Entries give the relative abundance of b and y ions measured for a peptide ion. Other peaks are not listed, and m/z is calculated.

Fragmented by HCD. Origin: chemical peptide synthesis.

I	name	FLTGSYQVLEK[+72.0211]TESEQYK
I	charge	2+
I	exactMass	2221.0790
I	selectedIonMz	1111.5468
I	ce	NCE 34
# mz|abundance|label
884.400|1000|y7
1326.642|848|y10
1425.711|666|y11
261.160|643|b2
1213.558|572|y9
147.113|552|y1
783.352|499|y6
654.309|496|y5
1084.516|420|y8

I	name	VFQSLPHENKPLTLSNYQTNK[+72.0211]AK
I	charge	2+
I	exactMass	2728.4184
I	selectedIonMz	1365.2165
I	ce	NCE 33
# mz|abundance|label
1549.822|1000|y13
418.266|720|y3
1078.061|669|y18++
633.357|651|y5
532.309|521|y4
375.203|517|b3
1125.553|502|y9
924.479|495|y7
462.235|356|b4

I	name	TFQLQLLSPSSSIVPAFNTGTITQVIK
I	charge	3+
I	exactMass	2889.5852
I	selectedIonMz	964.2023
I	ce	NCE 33
# mz|abundance|label
1389.774|1000|y13
695.390|203|y13++
844.493|178|b7
377.182|170|b3
731.409|162|b6
859.525|158|y8
931.525|157|b8
1221.684|156|y11
1074.615|151|y10
960.572|144|y9
588.372|143|y5
490.266|109|b4
618.325|103|b5
1488.842|94|y14
1292.721|85|y12
260.197|76|y2
147.113|66|y1
701.456|62|y6
249.123|56|b2
802.503|55|y7
487.324|48|y4
744.925|39|y14++
1289.674|29|b12
359.265|24|y3
1501.826|12|b14
1402.758|12|b13
1202.642|11|b11
1115.609|11|b10
980.541|11|y19++
1601.926|11|y15

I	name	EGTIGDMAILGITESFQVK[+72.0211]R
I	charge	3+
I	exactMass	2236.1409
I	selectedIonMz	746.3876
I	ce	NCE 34
# mz|abundance|label
836.462|1000|y6
1066.553|991|y8
965.505|630|y7
1236.658|527|y10
749.430|477|y5
602.362|473|y4
175.119|361|y1
474.303|341|y3
375.235|279|y2
775.329|190|b8
1349.742|176|y11
888.413|161|b9
288.119|122|b3
1058.519|121|b11
1179.637|114|y9
187.071|47|b2
1001.497|44|b10
573.251|32|b6
1171.603|29|b12
704.292|27|b7
458.225|22|b5
401.203|21|b4
1462.826|20|y12
301.685|19|y4++
375.219|8|y5++

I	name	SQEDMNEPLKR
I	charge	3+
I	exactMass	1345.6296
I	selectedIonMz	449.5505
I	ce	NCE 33
# mz|abundance|label
175.119|1000|y1
513.351|867|y4
756.436|410|y6
216.098|366|b2
642.393|195|y5
501.755|150|y8++
303.214|98|y2
257.179|97|y4++
887.477|94|y7
416.298|88|y3
378.722|86|y6++
444.242|74|y7++

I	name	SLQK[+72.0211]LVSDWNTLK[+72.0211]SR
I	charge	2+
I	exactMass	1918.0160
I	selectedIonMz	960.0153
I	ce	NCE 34
# mz|abundance|label
1178.580|1000|y9
1277.648|747|y10
1390.733|461|y11
976.521|454|y7
329.182|384|b3
529.298|361|b4
1091.548|223|y8
575.351|222|y4
175.119|215|y1
201.123|183|b2
790.442|163|y6
1590.849|157|y12
462.267|145|y3
262.151|138|y2
642.382|112|b5
676.399|82|y5

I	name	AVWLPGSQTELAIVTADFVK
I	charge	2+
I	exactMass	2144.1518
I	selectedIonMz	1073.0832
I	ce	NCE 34
# mz|abundance|label
357.192|1000|b3
1675.890|792|y16
147.113|382|y1
779.430|351|y7
171.113|284|b2
680.361|273|y6
892.514|265|y8
963.551|236|y9
1306.725|235|y12
838.449|223|y16++
1076.635|206|y10
470.276|185|b4
1205.678|172|y11
393.250|141|y3
1578.837|123|y15
508.277|106|y4
579.314|98|y5
246.181|91|y2
1521.816|69|y14
711.382|58|b7

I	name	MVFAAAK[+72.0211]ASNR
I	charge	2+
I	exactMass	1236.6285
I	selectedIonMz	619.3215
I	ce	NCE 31
# mz|abundance|label
1007.527|1000|y9
789.421|992|y7
231.116|921|b2
718.384|880|y6
860.458|771|y8
647.347|531|y5
447.231|438|y4
378.185|334|b3
376.194|279|y3
175.119|277|y1
449.222|156|b4
395.214|139|y7++
504.267|102|y9++
1106.595|92|y10
324.177|83|y5++
520.259|81|b5
289.162|75|y2
475.244|66|b9++
591.296|60|b6
359.696|33|y6++
791.412|29|b7
430.733|25|y8++
862.449|24|b8
553.801|2|y10++

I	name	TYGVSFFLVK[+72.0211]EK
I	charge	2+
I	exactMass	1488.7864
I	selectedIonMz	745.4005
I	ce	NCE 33
# mz|abundance|label
322.140|1000|b3
1069.593|879|y8
1225.683|743|y10
476.271|742|y3
265.118|692|b2
575.340|409|y4
835.492|407|y6
688.424|331|y5
982.561|285|y7
147.113|279|y1
276.155|121|y2
1168.661|103|y9
421.208|33|b4

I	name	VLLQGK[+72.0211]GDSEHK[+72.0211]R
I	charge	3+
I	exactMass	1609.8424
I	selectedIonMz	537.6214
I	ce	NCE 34
# mz|abundance|label
900.417|1000|y7
1157.555|805|y9
213.160|739|b2
579.281|727|y9++
728.369|473|y5
699.852|395|y11++
512.294|347|y3
175.119|269|y1
375.235|245|y2
550.770|218|y8++
843.396|197|y6
450.712|197|y7++
643.310|184|y10++
1100.533|126|y8
364.688|117|y5++
641.337|113|y4
756.394|81|y12++
422.201|40|y6++
326.244|39|b3
256.651|39|y3++
1285.613|25|y10

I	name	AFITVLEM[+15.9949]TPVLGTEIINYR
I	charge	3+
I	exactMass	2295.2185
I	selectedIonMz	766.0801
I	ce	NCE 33
# mz|abundance|label
965.505|1000|y8
1078.589|501|y9
678.393|461|y5
219.113|403|b2
565.309|400|y4
908.484|385|y7
1274.710|367|y11
807.436|258|y6
452.225|234|y3
175.119|212|y1
589.332|169|y10++
433.245|144|b4
332.197|126|b3
338.182|105|y2
1022.523|78|b9
532.313|73|b5
1177.658|61|y10
645.397|60|b6
637.859|52|y11++
774.440|51|b7
1375.758|50|y12
921.475|33|b8
1218.644|33|b11

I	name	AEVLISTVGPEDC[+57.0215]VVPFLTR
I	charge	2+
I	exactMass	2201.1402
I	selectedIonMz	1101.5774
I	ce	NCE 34
# mz|abundance|label
1389.683|1000|y12
300.155|777|b3
633.372|650|y5
1332.662|487|y11
413.239|400|b4
201.087|328|b2
991.539|306|y8
1676.831|266|y15
1488.752|213|y13
526.324|144|b5
1589.799|125|y14
732.440|107|y6
175.119|105|y1
1106.566|87|y9
1789.915|62|y16
276.167|51|y2
831.509|41|y7
389.251|29|y3
1371.646|28|b13
1235.609|27|y10
613.356|25|b6
666.834|15|y11++
695.345|15|y12++
536.319|13|y4